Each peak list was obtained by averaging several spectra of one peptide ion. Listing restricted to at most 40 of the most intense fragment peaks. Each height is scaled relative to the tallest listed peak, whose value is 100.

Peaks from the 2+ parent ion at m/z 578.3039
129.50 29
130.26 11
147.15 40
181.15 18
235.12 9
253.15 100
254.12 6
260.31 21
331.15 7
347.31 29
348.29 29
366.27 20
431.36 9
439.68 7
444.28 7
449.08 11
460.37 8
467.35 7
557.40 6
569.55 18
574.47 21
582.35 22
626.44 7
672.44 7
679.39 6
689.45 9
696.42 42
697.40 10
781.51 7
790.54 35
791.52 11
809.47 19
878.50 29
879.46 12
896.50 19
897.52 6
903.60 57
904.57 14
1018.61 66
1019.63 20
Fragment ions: 147.15 [y1+], 260.31 [y2+], 347.31 [y3+], 460.37 [y4+], 574.47 [y5+], 689.45 [y6+], 790.54 [y7+], 903.60 [y8+], 1018.61 [y9+], 253.15 [b2+], 366.27 [b3+], 467.35 [b4+], 582.35 [b5+], 696.42 [b6+], 809.47 [b7+], 896.50 [b8+], 557.40 [y5-NH3+], 672.44 [y6-NH3+], 235.12 [b2-H2O+], 348.29 [b3-H2O+], 679.39 [b6-NH3+], 878.50 [b8-H2O+], 781.51 [a7+], 569.55 [precursor-H2O++], 697.40 [b6+ 13C], 791.52 [y7+ 13C], 897.52 [b8+ 13C], 904.57 [y8+ 13C], 1019.63 [y9+ 13C]
Proposed sequence: HDITDNLSLK [confident, 99%]
Theoretical neutral mass: 1154.5932 Da; Order taken from the database: none

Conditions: Sample organism: Zea mays. MS2 fragmentation method: HCD. Low-resolution MS/MS; allow 0.5 m/z on fragment masses.